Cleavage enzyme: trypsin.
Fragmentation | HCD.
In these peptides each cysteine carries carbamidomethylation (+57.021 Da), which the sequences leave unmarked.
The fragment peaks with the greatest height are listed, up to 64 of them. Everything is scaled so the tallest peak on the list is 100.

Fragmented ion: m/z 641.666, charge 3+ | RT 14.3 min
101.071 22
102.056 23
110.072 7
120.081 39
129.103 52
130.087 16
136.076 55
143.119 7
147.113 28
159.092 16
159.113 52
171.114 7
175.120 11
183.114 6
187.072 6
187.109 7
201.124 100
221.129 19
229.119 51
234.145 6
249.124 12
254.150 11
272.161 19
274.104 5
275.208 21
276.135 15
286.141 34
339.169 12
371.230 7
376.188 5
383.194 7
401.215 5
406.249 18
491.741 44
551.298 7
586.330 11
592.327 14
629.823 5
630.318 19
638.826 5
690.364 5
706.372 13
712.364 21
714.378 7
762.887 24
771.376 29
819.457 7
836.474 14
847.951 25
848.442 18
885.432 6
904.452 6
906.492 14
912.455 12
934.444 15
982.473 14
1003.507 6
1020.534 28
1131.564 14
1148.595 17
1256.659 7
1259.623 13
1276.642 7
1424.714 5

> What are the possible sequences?
VEGLTFQQNSLNWMKK (confident)

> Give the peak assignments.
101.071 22 imm. Q
102.056 23 imm. E
110.072 7 n/a
120.081 39 imm. F
129.103 52 y1-H2O
130.087 16 y1-NH3
136.076 55 n/a
143.119 7 int GL-CO
147.113 28 y1
159.092 16 imm. W
159.113 52 n/a
171.114 7 int GL
175.120 11 n/a
183.114 6 n/a
187.072 6 int EG
187.109 7 n/a
201.124 100 a2
221.129 19 int TF-CO
229.119 51 b2
234.145 6 n/a
249.124 12 int TF
254.150 11 int GLT-H2O
272.161 19 int GLT
274.104 5 n/a
275.208 21 y2
276.135 15 int FQ
286.141 34 b3
339.169 12 n/a
371.230 7 n/a
376.188 5 n/a
383.194 7 n/a
401.215 5 n/a
406.249 18 y3
491.741 44 n/a
551.298 7 n/a
586.330 11 n/a
592.327 14 y4
629.823 5 y10-H2O++
630.318 19 y10-NH3++
638.826 5 y10++
690.364 5 n/a
706.372 13 y5
712.364 21 y11++
714.378 7 n/a
762.887 24 y12++
771.376 29 n/a
819.457 7 y6
836.474 14 n/a
847.951 25 n/a
848.442 18 n/a
885.432 6 n/a
904.452 6 n/a
906.492 14 y7
912.455 12 y15++
934.444 15 n/a
982.473 14 n/a
1003.507 6 y8-NH3
1020.534 28 y8
1131.564 14 y9-NH3
1148.595 17 y9
1256.659 7 n/a
1259.623 13 y10-NH3
1276.642 7 y10
1424.714 5 n/a

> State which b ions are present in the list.
b2 and b3.